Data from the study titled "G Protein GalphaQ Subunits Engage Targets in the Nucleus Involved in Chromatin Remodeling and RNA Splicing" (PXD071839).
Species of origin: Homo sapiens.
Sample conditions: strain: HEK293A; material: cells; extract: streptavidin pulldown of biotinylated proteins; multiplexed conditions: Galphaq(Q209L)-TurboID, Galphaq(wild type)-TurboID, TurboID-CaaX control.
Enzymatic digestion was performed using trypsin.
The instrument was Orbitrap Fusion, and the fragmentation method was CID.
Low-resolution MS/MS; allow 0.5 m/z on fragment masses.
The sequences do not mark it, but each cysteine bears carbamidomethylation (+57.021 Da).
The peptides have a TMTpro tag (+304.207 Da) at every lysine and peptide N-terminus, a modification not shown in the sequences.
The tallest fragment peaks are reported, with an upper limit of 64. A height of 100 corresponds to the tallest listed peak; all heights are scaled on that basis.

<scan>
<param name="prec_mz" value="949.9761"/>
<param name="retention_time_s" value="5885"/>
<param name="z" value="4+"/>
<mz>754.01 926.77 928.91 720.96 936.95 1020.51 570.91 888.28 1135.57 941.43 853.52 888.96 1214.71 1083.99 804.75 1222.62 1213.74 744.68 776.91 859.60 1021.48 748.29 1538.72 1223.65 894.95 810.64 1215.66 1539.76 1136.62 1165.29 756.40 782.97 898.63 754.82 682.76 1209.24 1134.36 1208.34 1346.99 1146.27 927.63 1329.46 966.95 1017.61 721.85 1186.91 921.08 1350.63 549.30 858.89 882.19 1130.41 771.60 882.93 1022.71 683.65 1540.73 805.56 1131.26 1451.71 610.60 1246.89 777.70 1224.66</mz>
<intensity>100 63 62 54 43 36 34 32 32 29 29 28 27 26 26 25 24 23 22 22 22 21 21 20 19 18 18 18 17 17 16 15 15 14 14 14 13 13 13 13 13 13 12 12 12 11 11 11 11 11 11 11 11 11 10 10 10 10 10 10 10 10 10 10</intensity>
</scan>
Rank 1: ACATKPEELSVHNNVSTQSN[Deamidated]GSQQAWGMR
Posterior probability: 0.85
Molecular formula: C146[13C]14H256N44[15N]4O54S2
Monoisotopic mass: 3795.8554 Da
Mass error: +5.2 ppm
Intensity explained: 40%
Cleavages seen: 9 of 28
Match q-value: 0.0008
Source protein: Band 4.1-like protein 5 (EPB41L5, Q9HCM4)
Protein positions: 384-412
Protein's organism: Homo sapiens
Annotation: 549.30 (y4); 570.91 (b5^2); 720.96 (b14^3); 754.01 (b15^3); 888.28 (b19^3); 926.77 (b20^3); 1020.51 (y9); 1021.48 (y9+i); 1130.41 (b15^2); 1135.57 (y10); 1136.62 (y10+i); 1222.62 (y11); 1223.65 (y11+i); 1329.46 (y24^2); 1350.63 (y12); 1451.71 (y13); 1538.72 (y14); 1539.76 (y14+i)